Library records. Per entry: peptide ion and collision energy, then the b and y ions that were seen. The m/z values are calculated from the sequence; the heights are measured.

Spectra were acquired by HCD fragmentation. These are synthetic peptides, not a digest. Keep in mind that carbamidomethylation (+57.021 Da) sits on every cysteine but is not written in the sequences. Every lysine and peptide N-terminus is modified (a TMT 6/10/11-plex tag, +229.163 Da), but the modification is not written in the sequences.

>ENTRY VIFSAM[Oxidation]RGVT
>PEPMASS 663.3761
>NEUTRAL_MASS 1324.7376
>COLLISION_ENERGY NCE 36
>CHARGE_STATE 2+
             m/z    INTENSITY [%]       assignment
         120.066                5               y1
         219.134                3               y2
         329.239              100               b1
         432.257               11               y4
         442.323               47               b2
         525.802               13             b7^2
         554.313                6             b8^2
         589.391               22               b3
         603.847               13             b9^2
         650.329                1               y6
         676.423               18               b4
         737.361                4               y7
         747.460               27               b5
         884.429                7               y8
         894.496                4               b6
         997.514               10               y9
        1107.618               23               b8
//

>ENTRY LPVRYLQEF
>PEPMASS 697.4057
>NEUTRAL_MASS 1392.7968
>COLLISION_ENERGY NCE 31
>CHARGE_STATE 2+
             m/z    INTENSITY [%]       assignment
         166.086                5               y1
         343.254               41               b1
         348.242                5             b4^2
         423.187                2               y3
         429.774                3             b5^2
         486.316                3             b6^2
         539.375                4               b3
         550.345               13             b7^2
         614.866               32             b8^2
         695.477                2               b4
         855.436                2               y6
         971.624                3               b6
        1051.557              100               y8
        1099.682                4               b7
        1228.725                1               b8
//

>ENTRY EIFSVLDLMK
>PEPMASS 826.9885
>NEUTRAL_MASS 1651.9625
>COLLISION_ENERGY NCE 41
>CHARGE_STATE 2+
             m/z    INTENSITY [%]       assignment
         359.213              100               b1
         376.276               42               y1
         472.297               47               b2
         507.316               25               y2
         619.365               33               b3
         620.400               43               y3
         706.397               43               b4
         735.427               15               y4
         805.466               18               b5
         848.511               14               y5
         918.550                7               b6
         947.580                5               y6
        1033.577               32               b7
        1146.661                5               b8
        1181.680                5               y8
        1277.701                1               b9
        1294.764                3               y9
//

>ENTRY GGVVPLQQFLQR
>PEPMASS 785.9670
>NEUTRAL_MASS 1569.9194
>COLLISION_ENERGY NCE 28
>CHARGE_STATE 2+
             m/z    INTENSITY [%]       assignment
         175.119               18               y1
         287.192                9               b1
         303.178                3               y2
         344.213                7               b2
         416.262                2               y3
         443.282               42               b3
         515.296                2             y8^2
         542.350              100               b4
         563.330                4               y4
         691.389                3               y5
         752.487                7               b6
         819.447                4               y6
         880.545                9               b7
        1008.604                7               b8
        1029.584               66               y8
        1128.652               16               y9
        1155.672                5               b9
        1268.756                4              b10
        1284.742                4              y11
        1396.815                7              b11
//

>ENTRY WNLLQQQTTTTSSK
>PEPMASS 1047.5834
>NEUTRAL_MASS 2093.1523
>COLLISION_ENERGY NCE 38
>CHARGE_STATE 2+
             m/z    INTENSITY [%]       assignment
         376.276               36               y1
         416.250               49               b1
         463.308               31               y2
         530.292              100               b2
         550.340               39               y3
         643.377               87               b3
         651.387               31               y4
         752.435               23               y5
         756.461               58               b4
         853.483               24               y6
         884.519               38               b5
         954.531               29               y7
        1012.578               22               b6
        1082.589               19               y8
        1140.636               10               b7
        1210.648               17               y9
        1241.684                5               b8
        1338.706               13              y10
        1342.732                2               b9
        1451.790                8              y11
        1678.917                2              y13
//

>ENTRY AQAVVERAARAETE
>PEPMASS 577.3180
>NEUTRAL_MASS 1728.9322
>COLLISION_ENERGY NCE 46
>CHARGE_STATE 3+
             m/z    INTENSITY [%]       assignment
         301.207               31               b1
         429.266               65               b2
         452.236                9             y8^2
         492.295                7             b7^2
         500.303              100               b3
         563.333               10             b9^2
         599.371               58               b4
         605.289               14               y5
         676.326               20               y6
         698.440               22               b5
         747.363               20               y7
         827.482                9               b6
//

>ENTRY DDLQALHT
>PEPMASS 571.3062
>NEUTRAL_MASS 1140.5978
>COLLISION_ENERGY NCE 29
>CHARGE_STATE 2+
             m/z    INTENSITY [%]       assignment
         257.124              100               y2
         345.197                5               b1
         370.208                7               y3
         441.246                3               y4
         460.224               15               b2
         511.777               50             b7^2
         573.308                8               b3
         682.388                2               y6
         701.367               17               b4
         772.404               46               b5
         885.488               57               b6
//

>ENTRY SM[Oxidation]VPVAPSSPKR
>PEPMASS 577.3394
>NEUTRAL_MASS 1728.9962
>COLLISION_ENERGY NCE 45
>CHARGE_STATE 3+
             m/z    INTENSITY [%]       assignment
         175.119               55               y1
         315.218               21             y3^2
         317.202               72               b1
         358.734               13             y4^2
         402.250                6             y5^2
         450.777               53             y6^2
         464.238               53               b2
         486.295               36             y7^2
         535.830                9             y8^2
         563.306               66               b3
         584.356               92             y9^2
         629.430               15               y3
         633.890                9            y10^2
         716.462               11               y4
         759.427                9               b5
         803.494               13               y5
         830.464                2               b6
         900.546              100               y6
         971.584               51               y7
        1070.652               19               y8
        1167.705               83               y9
        1266.773                2              y10
//

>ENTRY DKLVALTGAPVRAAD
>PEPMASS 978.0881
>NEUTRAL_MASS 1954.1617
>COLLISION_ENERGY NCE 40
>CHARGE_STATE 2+
             m/z    INTENSITY [%]       assignment
         345.197               64               b1
         432.220               16               y4
         600.392               29             b7^2
         628.341               21               y6
         628.903              100             b8^2
         664.421               74             b9^2
         699.378               10               y7
         702.455               66               b2
         805.993               67            y14^2
         815.539               56               b3
         840.532               32            b12^2
         857.448               31               y9
         876.051               16            b13^2
         911.569               14            b14^2
         914.608               50               b4
         970.532               29              y10
         985.645               52               b5
        1041.569               49              y11
        1098.729               28               b6
        1140.637               44              y12
        1199.776               16               b7
        1253.721               27              y13
        1256.798               20               b8
        1327.835               25               b9
//